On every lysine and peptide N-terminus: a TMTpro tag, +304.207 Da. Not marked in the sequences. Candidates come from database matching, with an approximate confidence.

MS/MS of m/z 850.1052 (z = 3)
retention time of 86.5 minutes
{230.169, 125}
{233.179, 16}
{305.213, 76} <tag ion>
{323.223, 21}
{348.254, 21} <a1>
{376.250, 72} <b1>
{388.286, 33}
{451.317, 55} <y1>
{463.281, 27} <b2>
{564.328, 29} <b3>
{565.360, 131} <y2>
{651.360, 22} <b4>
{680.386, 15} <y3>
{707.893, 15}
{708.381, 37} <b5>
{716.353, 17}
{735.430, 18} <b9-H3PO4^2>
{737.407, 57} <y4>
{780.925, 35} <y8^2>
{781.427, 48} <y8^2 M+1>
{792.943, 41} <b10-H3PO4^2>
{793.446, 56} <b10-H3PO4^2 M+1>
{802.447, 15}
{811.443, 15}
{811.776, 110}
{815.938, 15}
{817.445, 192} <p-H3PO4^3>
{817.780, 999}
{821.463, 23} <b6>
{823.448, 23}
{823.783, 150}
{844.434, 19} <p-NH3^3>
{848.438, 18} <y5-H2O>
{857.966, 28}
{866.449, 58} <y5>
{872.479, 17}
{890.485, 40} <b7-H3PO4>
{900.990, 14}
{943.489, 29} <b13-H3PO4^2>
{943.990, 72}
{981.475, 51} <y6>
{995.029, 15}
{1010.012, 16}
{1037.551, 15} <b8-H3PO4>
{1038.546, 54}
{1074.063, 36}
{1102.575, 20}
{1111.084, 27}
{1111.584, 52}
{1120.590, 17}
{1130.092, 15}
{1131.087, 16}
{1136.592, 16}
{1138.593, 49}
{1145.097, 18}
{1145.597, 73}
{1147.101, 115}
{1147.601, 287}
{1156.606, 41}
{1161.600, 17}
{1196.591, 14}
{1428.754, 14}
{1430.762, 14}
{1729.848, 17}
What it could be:
* ASTSGLS[Phospho]FKDEGDNK 99%
Modifications: phosphorylation on S7
Chemical formula: C88[13C]21H178N21[15N]6O39P
Calculated mass: 2547.3039 Da
Observed mass: 2547.294 Da
Stretches of unproven order: F8-K9

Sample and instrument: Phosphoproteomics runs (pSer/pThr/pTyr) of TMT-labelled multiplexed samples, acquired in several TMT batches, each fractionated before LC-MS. Sample conditions: fraction: 7. Protein cleavage by trypsin. Fragmented using HCD.